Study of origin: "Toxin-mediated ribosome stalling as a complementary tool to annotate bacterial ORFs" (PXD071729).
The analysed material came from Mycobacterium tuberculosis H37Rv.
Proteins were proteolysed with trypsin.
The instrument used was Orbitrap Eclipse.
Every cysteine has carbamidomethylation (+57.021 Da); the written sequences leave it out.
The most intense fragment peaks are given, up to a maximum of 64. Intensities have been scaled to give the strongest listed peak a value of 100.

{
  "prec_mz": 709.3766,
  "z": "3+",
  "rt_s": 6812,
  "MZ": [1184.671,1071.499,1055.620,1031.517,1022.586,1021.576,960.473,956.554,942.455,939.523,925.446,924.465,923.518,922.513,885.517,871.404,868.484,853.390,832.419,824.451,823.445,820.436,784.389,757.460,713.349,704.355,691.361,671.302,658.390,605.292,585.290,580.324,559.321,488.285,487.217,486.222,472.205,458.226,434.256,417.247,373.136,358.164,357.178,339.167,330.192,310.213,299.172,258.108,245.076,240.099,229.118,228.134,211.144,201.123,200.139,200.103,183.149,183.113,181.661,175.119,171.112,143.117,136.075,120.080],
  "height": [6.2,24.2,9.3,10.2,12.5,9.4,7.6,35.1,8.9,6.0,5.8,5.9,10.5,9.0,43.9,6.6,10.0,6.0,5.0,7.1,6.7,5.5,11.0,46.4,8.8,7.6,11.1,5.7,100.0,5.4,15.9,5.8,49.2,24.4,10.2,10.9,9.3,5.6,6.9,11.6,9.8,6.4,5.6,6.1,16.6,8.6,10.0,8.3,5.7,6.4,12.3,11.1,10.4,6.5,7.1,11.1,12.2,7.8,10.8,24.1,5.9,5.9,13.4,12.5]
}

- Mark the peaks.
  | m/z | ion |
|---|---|
| 175.119 | y1 +R |
| 417.247 | y3 +LE |
| 488.285 | y4 +A |
| 559.321 | y5 +A |
| 658.390 | y6 +V |
| 757.460 | y7 +V |
| 885.517 | y8 +Q |
| 956.554 | y9 +A |
| 1055.620 | y10 +V |
| 1184.671 | y11 +E |
| 229.118 | b2 +ID |
| 358.164 | b3 +E |
| 486.222 | b4 +Q |
| 585.290 | b5 +V |
| 713.349 | b6 +Q |
| 784.389 | b7 +A |
| 942.455 | b9 +SA |
| 1071.499 | b10 +E |
| 868.484 | y8-NH3 |
| 434.256 | y8-H2O++ |
| 939.523 | y9-NH3 |
| 201.123 | a2 |
| 458.226 | a4 |
| 143.117 | int VA-CO |
| 171.112 | int VA |
| 200.103 | int QA |
| 200.139 | int QV-CO |
| 228.134 | int QV |
| 240.099 | int EQ-H2O |
| 245.076 | int DE |
| 258.108 | int EQ |
| 299.172 | int VQA |
| 339.167 | int EQV-H2O |
| 357.178 | int EQV |
| 373.136 | int DEQ |
| 472.205 | int DEQV |

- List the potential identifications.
  IDEQVQASAEVAQVVAALER
Match confidence: 99%